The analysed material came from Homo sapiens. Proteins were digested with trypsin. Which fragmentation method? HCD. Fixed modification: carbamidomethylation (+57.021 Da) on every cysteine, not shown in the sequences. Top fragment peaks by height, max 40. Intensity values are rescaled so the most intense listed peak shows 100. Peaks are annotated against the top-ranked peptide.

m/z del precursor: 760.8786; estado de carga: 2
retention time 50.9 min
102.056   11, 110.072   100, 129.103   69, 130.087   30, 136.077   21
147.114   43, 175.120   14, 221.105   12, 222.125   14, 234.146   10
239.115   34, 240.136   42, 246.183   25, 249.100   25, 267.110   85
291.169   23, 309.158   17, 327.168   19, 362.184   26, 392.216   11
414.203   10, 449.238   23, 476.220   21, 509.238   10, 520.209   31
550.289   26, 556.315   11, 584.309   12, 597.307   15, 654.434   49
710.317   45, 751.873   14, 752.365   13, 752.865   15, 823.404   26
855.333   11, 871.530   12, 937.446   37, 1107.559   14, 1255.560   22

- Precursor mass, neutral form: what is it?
  Multiplying (m/z − 1.00728) by 2 gives a neutral mass of 1519.743 Da.

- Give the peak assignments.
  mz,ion
147.114,y1
234.146,y2
291.169,y3
392.216,y4
449.238,y5
550.289,y6
710.317,y7
823.404,y8
937.446,y9
1107.559,y11
240.136,b2
327.168,b3
414.203,b4
584.309,b6
129.103,y1-H2O
130.087,y1-NH3
222.125,b2-H2O
309.158,b3-H2O
556.315,a6
751.873,p-H2O^2
752.365,p-NH3^2
752.865,p-NH3^2+i

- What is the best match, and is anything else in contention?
  (pyro)-QKSSGLNLCTGTGSK
Match confidence: confident

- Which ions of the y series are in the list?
  y1, y2, y3, y4, y5, y6, y7, y8, y9 and y11.

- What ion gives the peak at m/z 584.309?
  The ion observed at m/z 584.309 is b6. It represents the first 6 residues (QKSSGL), charge 1+.

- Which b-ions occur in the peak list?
  b2, b3, b4 and b6.